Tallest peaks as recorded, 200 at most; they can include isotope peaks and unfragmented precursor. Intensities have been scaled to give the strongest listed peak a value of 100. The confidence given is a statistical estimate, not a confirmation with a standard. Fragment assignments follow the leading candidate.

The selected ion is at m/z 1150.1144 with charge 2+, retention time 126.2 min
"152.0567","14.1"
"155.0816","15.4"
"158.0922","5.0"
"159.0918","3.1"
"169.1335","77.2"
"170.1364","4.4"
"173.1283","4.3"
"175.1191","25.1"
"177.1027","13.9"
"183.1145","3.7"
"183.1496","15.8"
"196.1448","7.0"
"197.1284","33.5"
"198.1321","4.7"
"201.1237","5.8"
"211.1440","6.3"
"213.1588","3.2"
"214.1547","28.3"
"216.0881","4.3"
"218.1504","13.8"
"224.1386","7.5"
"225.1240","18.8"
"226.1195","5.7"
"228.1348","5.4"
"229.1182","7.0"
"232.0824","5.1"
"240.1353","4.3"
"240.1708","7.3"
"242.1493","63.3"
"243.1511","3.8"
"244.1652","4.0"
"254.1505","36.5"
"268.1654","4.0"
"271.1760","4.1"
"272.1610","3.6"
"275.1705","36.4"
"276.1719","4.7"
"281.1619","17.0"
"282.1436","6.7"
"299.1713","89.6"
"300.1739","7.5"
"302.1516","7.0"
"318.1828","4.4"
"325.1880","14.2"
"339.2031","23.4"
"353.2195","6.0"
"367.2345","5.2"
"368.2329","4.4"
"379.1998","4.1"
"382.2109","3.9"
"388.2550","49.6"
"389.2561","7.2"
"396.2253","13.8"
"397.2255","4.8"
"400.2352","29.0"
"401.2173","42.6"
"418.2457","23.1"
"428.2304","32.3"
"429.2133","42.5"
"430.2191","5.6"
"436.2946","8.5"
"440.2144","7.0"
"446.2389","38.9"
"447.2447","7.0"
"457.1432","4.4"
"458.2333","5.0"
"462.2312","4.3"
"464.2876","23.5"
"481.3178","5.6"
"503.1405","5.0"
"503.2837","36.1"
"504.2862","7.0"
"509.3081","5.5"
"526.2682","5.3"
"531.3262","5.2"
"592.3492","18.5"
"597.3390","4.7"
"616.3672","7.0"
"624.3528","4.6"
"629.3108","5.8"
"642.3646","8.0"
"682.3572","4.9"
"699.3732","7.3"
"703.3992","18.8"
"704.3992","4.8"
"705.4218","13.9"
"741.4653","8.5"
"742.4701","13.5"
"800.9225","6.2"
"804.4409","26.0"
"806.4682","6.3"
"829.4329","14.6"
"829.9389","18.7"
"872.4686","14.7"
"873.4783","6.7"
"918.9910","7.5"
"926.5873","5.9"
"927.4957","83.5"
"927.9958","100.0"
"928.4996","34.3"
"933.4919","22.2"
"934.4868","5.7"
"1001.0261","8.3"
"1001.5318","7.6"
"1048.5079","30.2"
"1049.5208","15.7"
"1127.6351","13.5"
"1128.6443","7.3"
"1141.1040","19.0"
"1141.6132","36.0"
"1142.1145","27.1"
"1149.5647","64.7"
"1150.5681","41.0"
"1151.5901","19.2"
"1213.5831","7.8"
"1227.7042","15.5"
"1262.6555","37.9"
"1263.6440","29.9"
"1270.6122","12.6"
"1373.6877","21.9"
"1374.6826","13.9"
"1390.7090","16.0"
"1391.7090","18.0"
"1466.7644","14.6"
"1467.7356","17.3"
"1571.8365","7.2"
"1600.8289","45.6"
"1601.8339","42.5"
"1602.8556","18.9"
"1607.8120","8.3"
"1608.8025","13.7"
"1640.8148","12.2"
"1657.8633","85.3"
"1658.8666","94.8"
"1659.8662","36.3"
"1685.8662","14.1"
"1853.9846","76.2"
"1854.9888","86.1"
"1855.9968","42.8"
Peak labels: 155.0816 internal GP | 169.1335 internal PV-CO | 170.1364 internal PV-CO iso1 | 183.1496 internal PI-CO | 197.1284 internal PV | 198.1321 internal PV iso1 | 201.1237 y2-NH3 | 211.1440 internal PI | 214.1547 a2 | 218.1504 y2 | 224.1386 b2-H2O | 225.1240 b2-NH3 | 229.1182 internal ID | 242.1493 b2 | 243.1511 b2 iso1 | 254.1505 internal PVG | 268.1654 internal GPI | 271.1760 a3 | 275.1705 y3 | 276.1719 y3 iso1 | 281.1619 b3-H2O | 282.1436 b3-NH3 | 299.1713 b3 | 300.1739 b3 iso1 | 302.1516 internal GFP | 318.1828 internal LGF | 339.2031 internal PIQ | 367.2345 internal VGPI | 388.2550 y4 | 389.2561 y4 iso1 | 396.2253 internal GPIQ | 397.2255 internal GPIQ iso1 | 401.2173 internal GFPV | 418.2457 a4 | 428.2304 b4-H2O | 429.2133 b4-NH3 | 430.2191 b4-NH3 iso1 | 446.2389 b4 | 447.2447 b4 iso1 | 464.2876 internal PVGPI | 503.2837 y5 | 504.2862 y5 iso1 | 526.2682 b5-NH3 | 592.3492 internal PVGPIQ | 616.3672 y6 | 624.3528 b6-H2O | 642.3646 b6 | 682.3572 b7-NH3 | 699.3732 b7 | 703.3992 y7 | 704.3992 y7 iso1 | 800.9225 y15++ | 804.4409 y8 | 829.4329 y16++ | 829.9389 y16++ iso1 | 918.9910 y18-NH3++ | 927.4957 y18++ | 927.9958 y18++ iso1 | 928.4996 y18++ iso2 | 933.4919 y9 | 1001.0261 y19++ | 1001.5318 y19++ iso1 | 1048.5079 y10 | 1141.1040 p-H2O++ | 1141.6132 p-NH3++ | 1142.1145 p-NH3++ iso1 | 1262.6555 y12 | 1373.6877 y13-NH3 | 1374.6826 y13-NH3 iso1 | 1390.7090 y13 | 1391.7090 y13 iso1 | 1600.8289 y15 | 1601.8339 y15 iso1 | 1640.8148 y16-NH3 | 1657.8633 y16 | 1658.8666 y16 iso1 | 1659.8662 y16 iso2 | 1853.9846 y18 | 1854.9888 y18 iso1 | 1855.9968 y18 iso2
Best hit: QLGFPVGPIQLTDETSIDLGAK
Est. probability: 99%
Lower-ranked matches: n/a
Mods: none
Formula: C103H167N25O34
Bonds covered: 16 of 21
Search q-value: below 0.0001
From protein: Fatty oxidation complex, alpha subunit (fabJ-1, Q5LPC8)
Position in protein: 542-563
Precursor neutral mass: 2298.214 Da
Residues whose order the peaks leave open: Q1-L2, P5-V6, P8-I9, L11-T12, A21-K22

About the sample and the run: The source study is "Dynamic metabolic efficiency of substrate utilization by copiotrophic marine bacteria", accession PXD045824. The study's record names Alteromonas macleodii and Ruegeria pomeroyi DSS-3. Conditions of this sample: strain: DSS-3; material: cells; medium: glucose + acetate. Digest: trypsin. Instrument of acquisition: Orbitrap Fusion.